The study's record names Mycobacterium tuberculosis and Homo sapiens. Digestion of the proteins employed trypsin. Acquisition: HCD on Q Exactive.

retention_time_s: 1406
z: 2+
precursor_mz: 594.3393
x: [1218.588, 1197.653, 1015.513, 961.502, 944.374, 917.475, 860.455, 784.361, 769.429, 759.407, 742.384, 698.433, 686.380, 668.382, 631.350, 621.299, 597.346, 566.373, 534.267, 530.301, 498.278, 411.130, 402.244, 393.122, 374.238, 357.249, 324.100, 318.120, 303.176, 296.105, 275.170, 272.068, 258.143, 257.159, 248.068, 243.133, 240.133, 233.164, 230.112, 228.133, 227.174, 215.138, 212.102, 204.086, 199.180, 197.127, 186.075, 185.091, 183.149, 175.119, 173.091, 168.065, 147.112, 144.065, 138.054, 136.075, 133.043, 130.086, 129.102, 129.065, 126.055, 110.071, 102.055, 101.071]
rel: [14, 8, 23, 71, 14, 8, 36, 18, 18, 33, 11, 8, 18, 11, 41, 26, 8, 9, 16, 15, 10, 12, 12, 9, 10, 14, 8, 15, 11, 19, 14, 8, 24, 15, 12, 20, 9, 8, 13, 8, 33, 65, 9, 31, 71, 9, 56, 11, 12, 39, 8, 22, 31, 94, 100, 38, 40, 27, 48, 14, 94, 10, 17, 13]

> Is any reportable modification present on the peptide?
Nope.

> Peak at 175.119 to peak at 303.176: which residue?
A gap of 128.057 fits glutamine (Q), residue mass 128.059.

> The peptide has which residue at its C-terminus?
Arginine, symbol R.

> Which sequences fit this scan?
LLTTQTQVQR - very high, 99%

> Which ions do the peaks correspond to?
| m/z | ion |
|---|---|
| 101.071 | imm Q |
| 175.119 | y1 |
| 199.180 | a2 |
| 227.174 | b2 |
| 303.176 | y2 |
| 402.244 | y3 |
| 530.301 | y4 |
| 631.350 | y5 |
| 742.384 | y6-NH3 |
| 759.407 | y6 |
| 860.455 | y7 |
| 961.502 | y8 |

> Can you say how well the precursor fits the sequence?
The error is -2.5 ppm relative to the theoretical m/z of 594.3408.

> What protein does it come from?
Cysteine-rich secretory protein 3 (CRISP3, P54108, Homo sapiens), residues 31 to 40.

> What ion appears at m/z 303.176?
Ion: y2. m/z: 303.176. Corresponds to the last 2 residues (QR), charge 1+.